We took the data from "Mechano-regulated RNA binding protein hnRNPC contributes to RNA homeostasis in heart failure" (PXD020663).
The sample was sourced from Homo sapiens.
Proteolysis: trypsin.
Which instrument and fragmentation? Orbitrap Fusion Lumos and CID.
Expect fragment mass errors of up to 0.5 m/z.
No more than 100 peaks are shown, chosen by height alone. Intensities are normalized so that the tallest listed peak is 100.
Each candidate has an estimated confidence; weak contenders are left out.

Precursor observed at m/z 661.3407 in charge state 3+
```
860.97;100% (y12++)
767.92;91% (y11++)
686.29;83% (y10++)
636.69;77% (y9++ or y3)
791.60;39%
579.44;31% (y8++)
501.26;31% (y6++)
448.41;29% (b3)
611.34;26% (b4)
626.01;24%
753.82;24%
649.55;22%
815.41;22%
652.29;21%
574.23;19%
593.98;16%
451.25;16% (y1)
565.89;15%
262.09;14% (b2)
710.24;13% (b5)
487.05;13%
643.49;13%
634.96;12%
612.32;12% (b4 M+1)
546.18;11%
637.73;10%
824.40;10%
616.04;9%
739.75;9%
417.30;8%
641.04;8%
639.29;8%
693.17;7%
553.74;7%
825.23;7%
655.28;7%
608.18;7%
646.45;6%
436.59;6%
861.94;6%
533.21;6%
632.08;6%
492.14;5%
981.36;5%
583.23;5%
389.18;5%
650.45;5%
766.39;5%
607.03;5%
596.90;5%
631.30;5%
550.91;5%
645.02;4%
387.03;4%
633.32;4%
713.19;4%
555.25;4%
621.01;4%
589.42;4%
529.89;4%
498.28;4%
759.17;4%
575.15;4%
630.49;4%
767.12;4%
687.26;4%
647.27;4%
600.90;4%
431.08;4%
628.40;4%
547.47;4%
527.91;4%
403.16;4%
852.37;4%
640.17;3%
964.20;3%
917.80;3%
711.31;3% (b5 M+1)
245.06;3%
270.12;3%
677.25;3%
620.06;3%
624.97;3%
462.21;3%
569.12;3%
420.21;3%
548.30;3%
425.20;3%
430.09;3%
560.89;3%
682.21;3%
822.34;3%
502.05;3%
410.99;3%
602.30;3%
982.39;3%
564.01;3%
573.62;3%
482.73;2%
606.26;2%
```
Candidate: FNWYVDGVEVHNAK[TMTpro]
Posterior probability: 99%
Modified residues: a TMTpro tag on K14
Calculated monoisotopic mass: 1981.0019 Da
Precursor mass error: -0.8 ppm
Bonds covered: 7 of 13
Precursor neutral mass: 1981.000 Da
Order not shown by the fragments: F1-N2, G7-V8, E9-A13